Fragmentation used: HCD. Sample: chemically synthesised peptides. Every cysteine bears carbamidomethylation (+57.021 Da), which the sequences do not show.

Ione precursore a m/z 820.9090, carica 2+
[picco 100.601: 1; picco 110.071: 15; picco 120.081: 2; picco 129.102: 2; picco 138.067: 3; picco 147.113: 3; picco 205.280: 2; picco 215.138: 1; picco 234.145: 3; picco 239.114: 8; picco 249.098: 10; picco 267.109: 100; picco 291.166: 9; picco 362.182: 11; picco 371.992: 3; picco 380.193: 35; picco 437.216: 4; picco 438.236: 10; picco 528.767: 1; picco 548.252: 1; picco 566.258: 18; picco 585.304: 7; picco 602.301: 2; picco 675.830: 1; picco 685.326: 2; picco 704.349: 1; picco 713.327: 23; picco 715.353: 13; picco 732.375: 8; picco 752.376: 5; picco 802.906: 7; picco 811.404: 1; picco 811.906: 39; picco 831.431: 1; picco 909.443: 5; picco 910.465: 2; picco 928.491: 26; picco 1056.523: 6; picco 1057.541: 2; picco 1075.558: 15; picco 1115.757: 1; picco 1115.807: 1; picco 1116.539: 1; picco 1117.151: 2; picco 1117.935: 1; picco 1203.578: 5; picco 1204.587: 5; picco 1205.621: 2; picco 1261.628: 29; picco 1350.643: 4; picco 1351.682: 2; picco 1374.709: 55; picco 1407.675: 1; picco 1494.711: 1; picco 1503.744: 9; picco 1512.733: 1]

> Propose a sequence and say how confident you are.
HEIGEFPVFFFGSK (very strong, 99%)

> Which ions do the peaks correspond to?
110.071: imm(H), 120.081: imm(F), 129.102: y1-18, 147.113: y1, 234.145: y2, 239.114: a2, 249.098: b2-18, 267.109: b2, 291.166: y3, 362.182: b3-18, 380.193: b3, 437.216: b4, 438.236: y4, 528.767: b9^2, 548.252: b5-18, 566.258: b5, 585.304: y5, 602.301: b10^2, 675.830: b11^2, 685.326: a6, 704.349: b12^2, 713.327: b6, 715.353: y6-17, 732.375: y6, 752.376: y13^2, 811.906: parent-18^2, 831.431: y7, 909.443: b8, 928.491: y8, 1056.523: b9, 1057.541: y9-18, 1075.558: y9, 1203.578: b10, 1204.587: y10, 1261.628: y11, 1350.643: b11, 1374.709: y12, 1407.675: b12, 1494.711: b13, 1503.744: y13